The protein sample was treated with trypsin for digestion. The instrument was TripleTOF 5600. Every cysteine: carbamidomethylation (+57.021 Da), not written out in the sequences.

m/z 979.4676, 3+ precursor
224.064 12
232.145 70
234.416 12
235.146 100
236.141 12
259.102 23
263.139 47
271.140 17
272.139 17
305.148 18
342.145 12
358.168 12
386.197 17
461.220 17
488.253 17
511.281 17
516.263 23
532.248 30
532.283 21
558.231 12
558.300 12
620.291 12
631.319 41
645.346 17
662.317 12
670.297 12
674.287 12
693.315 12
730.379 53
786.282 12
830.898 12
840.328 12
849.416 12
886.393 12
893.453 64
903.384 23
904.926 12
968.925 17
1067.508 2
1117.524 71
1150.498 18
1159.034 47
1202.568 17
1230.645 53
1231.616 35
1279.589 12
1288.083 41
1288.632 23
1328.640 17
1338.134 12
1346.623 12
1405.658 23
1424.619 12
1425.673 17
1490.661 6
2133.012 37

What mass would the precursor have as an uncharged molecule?
Take the m/z, subtract 1.00728, multiply what remains by 3, and you get 2935.381 Da.

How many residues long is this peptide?
27 residues long.

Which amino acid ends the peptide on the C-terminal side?
Arginine, written R.

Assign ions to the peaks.
y5 532.25
y6 631.32
y7 730.38
y8 893.45
y10 1117.52
y11 1230.65
y15^2+ 830.90
y17^2+ 968.93
y19 2133.01
y21^2+ 1159.03
y22^2+ 1202.57
y24^2+ 1288.08
b2 263.14
y12-17 1328.64
y24-17^2+ 1279.59
a2 235.15
internal GNS 259.10
internal VGN 271.14

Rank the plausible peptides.
VYVGNSPSPVEFNSNDLHSYVVANDGR (confident, 99%)

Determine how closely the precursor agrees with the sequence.
Since the calculated m/z is 979.4652, the error works out to +2.5 ppm.

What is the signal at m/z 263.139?
Identity of m/z 263.139: b2 - the first 2 residues (VY), charge 1+.

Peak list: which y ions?
y5, y6, y7, y8, y10, y11, y15, y17, y19, y21, y22 and y24.

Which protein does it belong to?
Nidogen 1 (nid1a, A0A8C7NN62), residues 416 to 442 (other genes whose proteins hold it: 1).